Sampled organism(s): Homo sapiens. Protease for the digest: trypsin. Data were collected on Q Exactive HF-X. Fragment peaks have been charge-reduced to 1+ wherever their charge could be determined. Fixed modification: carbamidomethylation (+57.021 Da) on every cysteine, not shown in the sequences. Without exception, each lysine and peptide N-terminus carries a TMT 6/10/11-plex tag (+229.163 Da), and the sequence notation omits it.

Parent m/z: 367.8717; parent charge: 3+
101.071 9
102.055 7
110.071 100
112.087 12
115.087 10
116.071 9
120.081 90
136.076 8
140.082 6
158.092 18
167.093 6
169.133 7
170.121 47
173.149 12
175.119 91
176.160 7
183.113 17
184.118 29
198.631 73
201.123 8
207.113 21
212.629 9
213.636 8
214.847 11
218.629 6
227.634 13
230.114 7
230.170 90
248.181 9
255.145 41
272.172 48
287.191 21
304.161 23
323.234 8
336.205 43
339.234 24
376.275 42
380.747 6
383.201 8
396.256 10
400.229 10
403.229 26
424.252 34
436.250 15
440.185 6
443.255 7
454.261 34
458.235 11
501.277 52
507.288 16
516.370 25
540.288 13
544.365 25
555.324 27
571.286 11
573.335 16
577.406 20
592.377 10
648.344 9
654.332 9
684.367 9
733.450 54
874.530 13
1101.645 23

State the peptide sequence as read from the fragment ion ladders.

Taking the precursor at m/z 367.8717 with its charge of 3+, we get a neutral mass of 1100.593 Da.

y ladder (C-terminus first), start = water + proton (19.018):
y1 175.119: +156.101 = R
y2 272.172: +97.053 = P
y3 400.229: +128.057 = Q
y4 501.277: +101.048 = T
y5 648.344: +147.067 = F
What remains between the final y ion and the whole peptide (MH+)? 453.26 = a gap that may be H + S, after taking off the terminal +229.16 (this step gives no order)

Result: <453.26>FTQPR, incomplete where a mass is shown.

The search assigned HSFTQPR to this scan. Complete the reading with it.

- (tmt)-HS: calculated 453.254, observed 453.26
Its calculated mass is 1100.593 Da, and the precursor gives 1100.593.

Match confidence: 0.99
Peak annotations: 101.071 [imm(Q)] | 110.071 [imm(H)] | 112.087 [imm(R-NH3)] | 120.081 [imm(F)] | 158.092 [y1-NH3] | 175.119 [y1] | 184.118 [b1 2+] | 218.629 [b2-H2O 2+] | 227.634 [b2 2+] | 230.114 [internal TQ] | 230.170 [whole tag] | 255.145 [y2-NH3] | 272.172 [y2] | 339.234 [a1] | 383.201 [y3-NH3] | 400.229 [y3] | 436.250 [b2-H2O] | 454.261 [b2] | 501.277 [y4] | 573.335 [a3] | 648.344 [y5] | 684.367 [b4-H2O]